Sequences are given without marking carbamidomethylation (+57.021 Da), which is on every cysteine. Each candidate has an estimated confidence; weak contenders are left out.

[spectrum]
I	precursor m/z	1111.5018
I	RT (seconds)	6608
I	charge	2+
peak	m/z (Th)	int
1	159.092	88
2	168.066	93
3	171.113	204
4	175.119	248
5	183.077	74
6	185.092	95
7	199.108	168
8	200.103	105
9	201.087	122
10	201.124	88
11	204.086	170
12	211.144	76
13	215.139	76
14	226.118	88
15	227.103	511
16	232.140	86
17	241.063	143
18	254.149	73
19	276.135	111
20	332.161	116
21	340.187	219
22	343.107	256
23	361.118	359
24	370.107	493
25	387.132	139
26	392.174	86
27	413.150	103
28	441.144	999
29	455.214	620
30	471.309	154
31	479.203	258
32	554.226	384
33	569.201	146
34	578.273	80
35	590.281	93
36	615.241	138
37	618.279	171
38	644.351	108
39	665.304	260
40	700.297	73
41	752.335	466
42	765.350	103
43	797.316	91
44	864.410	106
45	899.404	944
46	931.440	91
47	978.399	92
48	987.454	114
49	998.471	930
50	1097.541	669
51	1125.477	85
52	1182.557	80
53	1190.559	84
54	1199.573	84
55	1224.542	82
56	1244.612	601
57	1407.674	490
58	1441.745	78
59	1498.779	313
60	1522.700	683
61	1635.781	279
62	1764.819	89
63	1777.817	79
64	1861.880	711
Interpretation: EACPELDYFVVFSSVSCGR
Confidence: 99%
Alternative assignments: none close
Elemental formula: C97H144N24O32S2 | Monoisotopic mass: 2220.9820 Da | Intensity explained: 66% | Bond coverage: 17 of 18 | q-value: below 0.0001 | Neutral mass: 2220.989 Da | Residues whose order the peaks leave open: E1-A2
Fragment annotation: 175.12 (y1), 232.14 (y2), 392.17 (y3), 479.20 (y4), 578.27 (y5), 665.30 (y6), 752.34 (y7), 899.40 (y8), 998.47 (y9), 1097.54 (y10), 1244.61 (y11), 1407.67 (y12), 1522.70 (y13), 1635.78 (y14), 1764.82 (y15), 1861.88 (y16), 931.44 (y16^2), 201.09 (b2), 361.12 (b3), 700.30 (b6), 183.08 (b2-H2O), 343.11 (b3-H2O), 569.20 (b5-H2O), 797.32 (b7-H2O), 199.11 (internal-PE-CO), 227.10 (internal-PE), 340.19 (internal-PEL), 387.13 (internal-CPE), 455.21 (internal-PELD), 618.28 (internal-PELDY), 765.35 (internal-PELDYF)

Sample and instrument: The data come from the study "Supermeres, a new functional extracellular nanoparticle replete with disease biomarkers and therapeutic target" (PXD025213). The sample under study is from Homo sapiens. Protein cleavage by trypsin. Instrument and fragmentation method: Q Exactive Plus, HCD.